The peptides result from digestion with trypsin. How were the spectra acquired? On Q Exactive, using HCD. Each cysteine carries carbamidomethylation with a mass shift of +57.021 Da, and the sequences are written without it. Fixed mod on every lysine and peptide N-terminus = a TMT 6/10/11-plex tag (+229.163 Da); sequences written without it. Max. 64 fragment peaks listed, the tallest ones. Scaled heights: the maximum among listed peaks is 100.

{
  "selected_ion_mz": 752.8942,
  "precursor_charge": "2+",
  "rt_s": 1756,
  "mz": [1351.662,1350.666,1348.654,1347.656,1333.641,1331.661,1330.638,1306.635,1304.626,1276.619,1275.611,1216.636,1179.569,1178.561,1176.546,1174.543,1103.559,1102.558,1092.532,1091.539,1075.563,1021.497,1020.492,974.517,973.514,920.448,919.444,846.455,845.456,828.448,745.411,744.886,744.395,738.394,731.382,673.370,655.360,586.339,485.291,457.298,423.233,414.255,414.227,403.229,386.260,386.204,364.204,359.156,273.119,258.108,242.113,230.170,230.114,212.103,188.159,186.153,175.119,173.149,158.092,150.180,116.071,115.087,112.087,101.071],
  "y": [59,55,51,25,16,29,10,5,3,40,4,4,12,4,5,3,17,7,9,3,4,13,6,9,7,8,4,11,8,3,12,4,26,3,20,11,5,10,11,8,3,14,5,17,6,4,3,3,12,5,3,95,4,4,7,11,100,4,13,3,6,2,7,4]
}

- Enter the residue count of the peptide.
  12 amino acid residues.

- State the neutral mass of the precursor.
  Multiplying (m/z − 1.00728) by 2 gives a neutral mass of 1503.774 Da.

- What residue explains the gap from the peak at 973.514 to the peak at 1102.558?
  The match is glutamate (E): gap 129.044, residue mass 129.043.

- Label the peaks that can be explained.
  - 175.119: y1 +R
- 403.229: y3 +LD
- 919.444: y8
- 1020.492: y9 +T
- 1091.539: y10 +A
- 1178.561: y11 +S
- 414.255: b2 +PS
- 485.291: b3 +A
- 586.339: b4 +T
- 673.370: b5 +S
- 845.456: b7 +AT
- 973.514: b8 +Q
- 1102.558: b9 +E
- 158.092: y1-NH3
- 273.119: y2-NH3
- 386.204: y3-NH3
- 655.360: b5-H2O
- 386.260: a2
- 457.298: a3
- 359.156: int TQE
- 101.071: imm. Q
- 112.087: imm. R-NH3
- 230.170: whole tag

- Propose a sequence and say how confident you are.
  PSATSATQELDR [0.99]

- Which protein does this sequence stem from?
  Transforming growth factor beta-1-induced transcript 1 protein (Tgfb1i1, Q99PD6), residues 149 to 160.